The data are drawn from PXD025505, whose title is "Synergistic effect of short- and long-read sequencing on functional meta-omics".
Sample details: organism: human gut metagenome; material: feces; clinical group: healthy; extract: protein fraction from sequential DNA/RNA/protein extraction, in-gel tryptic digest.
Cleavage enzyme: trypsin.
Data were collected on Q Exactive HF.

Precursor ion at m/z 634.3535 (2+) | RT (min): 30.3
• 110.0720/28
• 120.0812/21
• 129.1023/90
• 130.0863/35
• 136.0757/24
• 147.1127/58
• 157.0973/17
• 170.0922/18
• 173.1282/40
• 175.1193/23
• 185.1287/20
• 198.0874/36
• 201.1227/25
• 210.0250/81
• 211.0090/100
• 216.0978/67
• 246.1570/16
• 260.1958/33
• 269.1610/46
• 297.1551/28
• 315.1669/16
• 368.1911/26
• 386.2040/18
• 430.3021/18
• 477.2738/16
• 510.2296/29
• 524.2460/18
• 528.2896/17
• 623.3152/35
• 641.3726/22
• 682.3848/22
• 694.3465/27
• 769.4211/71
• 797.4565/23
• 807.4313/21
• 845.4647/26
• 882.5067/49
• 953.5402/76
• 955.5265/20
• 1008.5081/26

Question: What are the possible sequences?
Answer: {"GGTVALSHDAVIK": "99%"}

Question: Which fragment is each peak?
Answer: 147.1127 = y1 | 260.1958 = y2 | 430.3021 = y4 | 682.3848 = y6 | 769.4211 = y7 | 882.5067 = y8 | 953.5402 = y9 | 477.2738 = y9^2 | 216.0978 = b3 | 315.1669 = b4 | 386.2040 = b5 | 1008.5081 = b11 | 129.1023 = y1-H2O | 130.0863 = y1-NH3 | 198.0874 = b3-H2O | 297.1551 = b4-H2O | 368.1911 = b5-H2O | 173.1282 = int(TV-CO) | 185.1287 = int(AL) | 201.1227 = int(TV) | 110.0720 = H immonium

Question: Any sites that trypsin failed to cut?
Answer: None were missed.

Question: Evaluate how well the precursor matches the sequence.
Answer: The mass error is -0.6 ppm, as the calculated m/z is 634.3539.

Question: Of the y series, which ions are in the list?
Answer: y1, y2, y4, y6, y7, y8 and y9.